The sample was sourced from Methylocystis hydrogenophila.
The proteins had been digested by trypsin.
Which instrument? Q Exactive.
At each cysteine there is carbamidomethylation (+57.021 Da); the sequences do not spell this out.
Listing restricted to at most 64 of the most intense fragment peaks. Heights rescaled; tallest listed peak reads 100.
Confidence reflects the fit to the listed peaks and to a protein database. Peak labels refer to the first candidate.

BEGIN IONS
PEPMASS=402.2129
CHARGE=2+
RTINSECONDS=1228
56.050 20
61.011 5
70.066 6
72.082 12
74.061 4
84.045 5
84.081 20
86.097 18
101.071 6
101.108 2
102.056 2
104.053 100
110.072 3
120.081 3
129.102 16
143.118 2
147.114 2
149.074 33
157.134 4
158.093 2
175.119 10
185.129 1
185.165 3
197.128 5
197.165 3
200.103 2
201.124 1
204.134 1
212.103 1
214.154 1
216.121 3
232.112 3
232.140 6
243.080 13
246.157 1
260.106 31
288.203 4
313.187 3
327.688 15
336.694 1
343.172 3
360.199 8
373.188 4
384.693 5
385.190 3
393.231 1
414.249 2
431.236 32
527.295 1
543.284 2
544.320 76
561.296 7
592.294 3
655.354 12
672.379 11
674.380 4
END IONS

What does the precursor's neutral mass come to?
It is 802.411 Da, since (m/z − 1.00728) × 2 gives that value.

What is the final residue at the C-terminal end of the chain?
Arginine, i.e. R.

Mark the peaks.
y1+ +R	175.119
y2+ +G	232.140
y3+ +Q	360.199
y4+ +A	431.236
y4++	216.121
y5+ +L	544.320
y6+ +Q	672.379
y6++	336.694
b2+ +MQ	260.106
b3+ +L	373.188
y1-NH3+	158.093
y3-NH3+	343.172
y5-NH3+	527.295
y6-NH3+	655.354
b2-NH3+	243.080
a2+	232.112
LA-CO internal	157.134
LA internal	185.129
AQ internal	200.103
QLA internal	313.187
immonium Q-NH3	84.045
immonium L/I	86.097
immonium Q	101.071
immonium M	104.053

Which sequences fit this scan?
1. MQLAQGR (99%)

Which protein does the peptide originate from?
Sulfite reductase subunit alpha (F7D13_10500, A0ABX6EI14, Methylocystis rosea), residues 75 to 81 (not unique: other genes encoding it, 1).